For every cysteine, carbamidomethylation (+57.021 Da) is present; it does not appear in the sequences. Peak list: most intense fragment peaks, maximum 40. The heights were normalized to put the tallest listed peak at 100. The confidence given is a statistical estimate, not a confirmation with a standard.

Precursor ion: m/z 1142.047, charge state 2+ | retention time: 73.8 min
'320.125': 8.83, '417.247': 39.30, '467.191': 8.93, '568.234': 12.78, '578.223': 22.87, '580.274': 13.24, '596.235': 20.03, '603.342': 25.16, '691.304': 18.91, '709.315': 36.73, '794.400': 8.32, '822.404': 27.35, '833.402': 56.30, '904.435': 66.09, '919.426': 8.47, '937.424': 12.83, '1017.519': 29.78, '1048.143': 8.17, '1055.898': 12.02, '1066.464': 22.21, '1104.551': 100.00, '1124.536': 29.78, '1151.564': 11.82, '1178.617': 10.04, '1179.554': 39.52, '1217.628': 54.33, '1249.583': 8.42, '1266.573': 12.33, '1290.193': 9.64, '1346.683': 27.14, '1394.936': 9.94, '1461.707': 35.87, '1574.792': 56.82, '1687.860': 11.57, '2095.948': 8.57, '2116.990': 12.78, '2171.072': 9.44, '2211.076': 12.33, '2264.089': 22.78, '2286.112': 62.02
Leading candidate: EDGFFLLDEISLADDSVLER
Match confidence: 0.99
Modified residues: none
Chemical formula: C101H155N23O37
Calculated monoisotopic mass: 2282.0954 Da
Share of listed intensity explained: 75%
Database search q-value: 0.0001
Protein match: Midasin (MDN1, Q9NU22)
Location: 1461-1480
Interpreted peaks: 320.125 is DGF internal, 417.247 is y3, 467.191 is DGFF internal, 578.223 is b5-H2O, 596.235 is b5, 603.342 is y5, 691.304 is b6-H2O, 709.315 is b6, 822.404 is b7, 833.402 is y7, 904.435 is y8, 919.426 is b8-H2O, 937.424 is b8, 1017.519 is y9, 1066.464 is b9, 1104.551 is y10, 1151.564 is a10, 1179.554 is b10, 1217.628 is y11, 1266.573 is b11, 1346.683 is y12, 1461.707 is y13, 1574.792 is y14, 1687.860 is y15

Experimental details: Origin (species): Homo sapiens. FreeStyle 293-F lysates; anti-FLAG (or streptavidin) enrichment on AssayMap Bravo; reduction, alkylation, trypsin/Lys-C digest; nanoElute C18 80 min gradient on timsTOF Pro, DDA-PASEF and DIA-PASEF; Mascot search and Skyline quantification. The sample: strain: FreeStyle 293-F; material: cells; treatment: glucagon (1-29); dose: 1 µM; time: 10 min. Protease for the digest: trypsin.